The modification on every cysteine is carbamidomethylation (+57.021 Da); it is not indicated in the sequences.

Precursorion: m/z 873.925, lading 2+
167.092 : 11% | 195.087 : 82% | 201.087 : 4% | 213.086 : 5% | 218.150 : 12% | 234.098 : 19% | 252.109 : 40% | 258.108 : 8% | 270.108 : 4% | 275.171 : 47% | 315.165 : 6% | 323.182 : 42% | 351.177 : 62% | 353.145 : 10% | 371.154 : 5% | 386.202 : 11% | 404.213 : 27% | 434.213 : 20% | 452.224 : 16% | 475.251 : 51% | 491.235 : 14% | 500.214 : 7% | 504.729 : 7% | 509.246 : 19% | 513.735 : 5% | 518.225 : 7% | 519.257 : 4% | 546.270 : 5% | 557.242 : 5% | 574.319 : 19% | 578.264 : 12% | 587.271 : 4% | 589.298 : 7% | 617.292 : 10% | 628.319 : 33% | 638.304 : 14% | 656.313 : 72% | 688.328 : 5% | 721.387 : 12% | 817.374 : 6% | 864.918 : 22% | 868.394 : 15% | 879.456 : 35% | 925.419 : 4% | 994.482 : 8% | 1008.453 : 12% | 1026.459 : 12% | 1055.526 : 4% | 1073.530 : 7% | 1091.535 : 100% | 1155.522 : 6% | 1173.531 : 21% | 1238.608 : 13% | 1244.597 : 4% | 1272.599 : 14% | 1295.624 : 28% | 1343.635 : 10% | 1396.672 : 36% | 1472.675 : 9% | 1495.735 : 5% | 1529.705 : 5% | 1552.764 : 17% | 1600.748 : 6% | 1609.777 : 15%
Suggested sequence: HGGVTGFPDGTFVAEGAK (99%)
Modified residues: none
Formula: C78H115N21O25
Bonds covered: 17 of 17
Residues whose order the peaks leave open: none
Labelled peaks:
* 1091.535 = y11
* 195.087 = b2
* 656.313 = b7
* 351.177 = b4
* 475.251 = y5
* 275.171 = y3
* 323.182 = a4
* 252.109 = b3
* 1396.672 = y14
* 879.456 = y9
* 628.319 = a7
* 1295.624 = y13
* 404.213 = y4
* 864.918 = precursor-H2O(2+)
* 1173.531 = b12
* 434.213 = b5-H2O
* 509.246 = b6
* 574.319 = y6
* 234.098 = b3-H2O
* 1552.764 = y16
* 452.224 = b5
* 868.394 = b9
* 1609.777 = y17
* 638.304 = b7-H2O
* 491.235 = b6-H2O
* 1272.599 = b13
* 1238.608 = y12
* 578.264 = b12-H2O(2+)
* 218.150 = y2
* 1008.453 = b11-H2O
* 1026.459 = b11
* 721.387 = y7
* 167.092 = a2
* 386.202 = y4-H2O
* 1343.635 = b14
* 617.292 = PDGTFV internal
* 1472.675 = b15
* 994.482 = y10
* 258.108 = AEG internal
* 504.729 = b11-H2O(2+)
* 518.225 = PDGTF internal
* 1073.530 = y11-H2O
* 1600.748 = b17
* 315.165 = GGVT internal
* 1155.522 = b12-H2O
* 371.154 = PDGT internal
* 513.735 = b11(2+)
* 1529.705 = b16
* 1495.735 = y15
* 213.086 = PD internal
* 546.270 = y11(2+)
* 270.108 = PDG internal
* 587.271 = b12(2+)
* 1244.597 = a13
* 201.087 = AE internal
* 925.419 = b10

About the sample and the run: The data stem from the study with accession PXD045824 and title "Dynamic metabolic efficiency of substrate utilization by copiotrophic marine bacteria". Organisms in this study: Alteromonas macleodii and Ruegeria pomeroyi DSS-3. Sample details: strain: DSS-3; material: cells; medium: acetate. The digest was prepared with trypsin. The experiment used Orbitrap Fusion as its mass spectrometer.